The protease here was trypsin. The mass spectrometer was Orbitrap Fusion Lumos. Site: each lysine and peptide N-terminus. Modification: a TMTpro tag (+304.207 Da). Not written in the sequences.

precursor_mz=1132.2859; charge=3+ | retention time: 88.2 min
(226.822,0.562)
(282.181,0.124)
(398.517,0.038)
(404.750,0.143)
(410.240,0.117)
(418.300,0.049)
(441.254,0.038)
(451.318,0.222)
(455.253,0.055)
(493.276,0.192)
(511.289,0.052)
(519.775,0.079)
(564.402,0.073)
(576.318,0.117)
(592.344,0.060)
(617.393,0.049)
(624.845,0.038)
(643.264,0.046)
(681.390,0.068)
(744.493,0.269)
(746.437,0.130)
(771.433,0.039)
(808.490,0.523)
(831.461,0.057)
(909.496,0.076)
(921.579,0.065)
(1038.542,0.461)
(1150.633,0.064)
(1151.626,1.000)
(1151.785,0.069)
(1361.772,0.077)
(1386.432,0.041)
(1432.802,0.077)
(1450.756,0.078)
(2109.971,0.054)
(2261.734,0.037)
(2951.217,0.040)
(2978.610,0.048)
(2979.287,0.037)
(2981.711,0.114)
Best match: LAQEYEIPLAQTVAIGDGANDLPM[+15.9949]IK
Probability: 0.99
PTMs: oxidation on M24
Calculated monoisotopic mass: 3393.8351 Da
Residues whose order the peaks leave open: A2-Q3, P8-L9, Q11-I15, G16-A19, N20-D21, P23-M24
Peak identities:
(226.822,0.562) <unknown>
(282.181,0.124) <int(PLA)>
(398.517,0.038) <unknown>
(404.750,0.143) <y4++>
(410.240,0.117) <int(PLAQ)>
(418.300,0.049) <b1>
(441.254,0.038) <unknown>
(451.318,0.222) <y1>
(455.253,0.055) <unknown>
(493.276,0.192) <unknown>
(511.289,0.052) <int(PLAQT)>
(519.775,0.079) <unknown>
(564.402,0.073) <y2>
(576.318,0.117) <unknown>
(592.344,0.060) <unknown>
(617.393,0.049) <b3>
(624.845,0.038) <unknown>
(643.264,0.046) <unknown>
(681.390,0.068) <unknown>
(744.493,0.269) <y4-CH4SO>
(746.437,0.130) <b4>
(771.433,0.039) <unknown>
(808.490,0.523) <y4>
(831.461,0.057) <unknown>
(909.496,0.076) <b5>
(921.579,0.065) <y5>
(1038.542,0.461) <b6>
(1150.633,0.064) <y7>
(1151.626,1.000) <b7>
(1151.785,0.069) <unknown>
(1361.772,0.077) <b9>
(1386.432,0.041) <unknown>
(1432.802,0.077) <b10>
(1450.756,0.078) <y11>
(2109.971,0.054) <unknown>
(2261.734,0.037) <unknown>
(2951.217,0.040) <unknown>
(2978.610,0.048) <unknown>
(2979.287,0.037) <unknown>
(2981.711,0.114) <unknown>